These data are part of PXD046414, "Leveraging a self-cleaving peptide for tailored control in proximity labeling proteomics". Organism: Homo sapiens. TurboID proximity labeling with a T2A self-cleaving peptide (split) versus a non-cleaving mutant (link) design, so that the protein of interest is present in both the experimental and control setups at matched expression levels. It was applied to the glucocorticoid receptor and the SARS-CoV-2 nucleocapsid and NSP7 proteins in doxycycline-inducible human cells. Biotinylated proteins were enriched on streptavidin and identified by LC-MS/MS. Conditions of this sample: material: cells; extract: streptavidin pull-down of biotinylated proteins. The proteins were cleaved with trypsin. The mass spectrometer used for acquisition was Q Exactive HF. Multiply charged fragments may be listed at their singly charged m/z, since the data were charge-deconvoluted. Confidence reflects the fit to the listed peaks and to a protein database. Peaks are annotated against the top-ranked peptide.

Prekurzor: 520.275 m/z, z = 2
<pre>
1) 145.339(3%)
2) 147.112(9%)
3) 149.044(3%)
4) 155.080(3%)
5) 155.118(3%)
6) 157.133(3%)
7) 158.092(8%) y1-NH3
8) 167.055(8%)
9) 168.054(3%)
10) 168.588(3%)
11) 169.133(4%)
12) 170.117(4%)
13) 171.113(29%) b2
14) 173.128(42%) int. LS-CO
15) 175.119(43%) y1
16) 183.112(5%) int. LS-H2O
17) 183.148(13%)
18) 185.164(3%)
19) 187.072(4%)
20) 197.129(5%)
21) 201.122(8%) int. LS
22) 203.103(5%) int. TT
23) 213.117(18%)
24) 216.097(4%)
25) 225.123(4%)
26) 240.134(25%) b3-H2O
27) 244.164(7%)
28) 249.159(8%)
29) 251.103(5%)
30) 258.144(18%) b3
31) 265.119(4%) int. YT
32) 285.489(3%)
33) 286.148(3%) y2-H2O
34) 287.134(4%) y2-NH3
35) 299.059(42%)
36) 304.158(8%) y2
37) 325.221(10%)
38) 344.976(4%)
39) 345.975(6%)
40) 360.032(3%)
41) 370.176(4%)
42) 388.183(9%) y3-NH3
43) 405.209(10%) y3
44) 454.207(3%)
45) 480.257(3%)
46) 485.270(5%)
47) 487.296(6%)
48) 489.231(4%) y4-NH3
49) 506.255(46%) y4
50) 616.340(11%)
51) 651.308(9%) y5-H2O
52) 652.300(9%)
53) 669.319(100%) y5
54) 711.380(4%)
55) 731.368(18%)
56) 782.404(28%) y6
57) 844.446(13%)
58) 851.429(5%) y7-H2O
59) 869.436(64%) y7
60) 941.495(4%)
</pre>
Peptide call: GLSLYTTER - 99%
Theoretical neutral mass: 1038.5346 Da; Cleavages seen: 7 of 8; Neutral mass: 1038.535 Da